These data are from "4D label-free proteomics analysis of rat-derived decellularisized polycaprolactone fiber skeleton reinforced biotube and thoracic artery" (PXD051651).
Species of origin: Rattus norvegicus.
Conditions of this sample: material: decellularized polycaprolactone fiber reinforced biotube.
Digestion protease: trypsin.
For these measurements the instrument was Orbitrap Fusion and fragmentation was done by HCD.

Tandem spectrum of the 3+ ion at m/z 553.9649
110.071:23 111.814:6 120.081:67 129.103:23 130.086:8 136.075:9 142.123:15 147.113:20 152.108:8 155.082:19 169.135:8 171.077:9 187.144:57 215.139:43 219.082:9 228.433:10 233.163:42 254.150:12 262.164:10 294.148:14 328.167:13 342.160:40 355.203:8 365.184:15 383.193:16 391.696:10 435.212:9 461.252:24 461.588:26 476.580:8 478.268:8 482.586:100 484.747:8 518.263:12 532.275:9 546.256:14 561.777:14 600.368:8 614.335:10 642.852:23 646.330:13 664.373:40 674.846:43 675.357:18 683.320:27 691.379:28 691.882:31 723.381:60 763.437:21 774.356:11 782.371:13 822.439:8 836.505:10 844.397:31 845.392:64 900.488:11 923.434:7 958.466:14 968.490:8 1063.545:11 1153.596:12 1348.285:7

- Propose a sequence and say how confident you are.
  LTPGVEYHVSVIAM(+15.99)K (confident)

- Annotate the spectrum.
  147.113 is y(1), 294.148 is y(2), 365.184 is y(3), 478.268 is y(4), 664.373 is y(6), 763.437 is y(7), 900.488 is y(8), 1063.545 is y(9), 532.275 is y(9)²⁺, 646.330 is y(11)²⁺, 674.846 is y(12)²⁺, 723.381 is y(13)²⁺, 482.586 is y(13)³⁺, 215.139 is b(2), 129.103 is y(1)-H2O, 130.086 is y(1)-NH3, 461.252 is y(4)-NH3, 600.368 is y(6)-CH4SO, 614.335 is y(11)-CH4SO²⁺, 642.852 is y(12)-CH4SO²⁺, 691.379 is y(13)-CH4SO²⁺, 187.144 is a(2), 254.150 is internal PGV, 383.193 is internal PGVE, 546.256 is internal PGVEY, 110.071 is immonium H, 136.075 is immonium Y, 691.882 is y(13)-CH4SO²⁺+i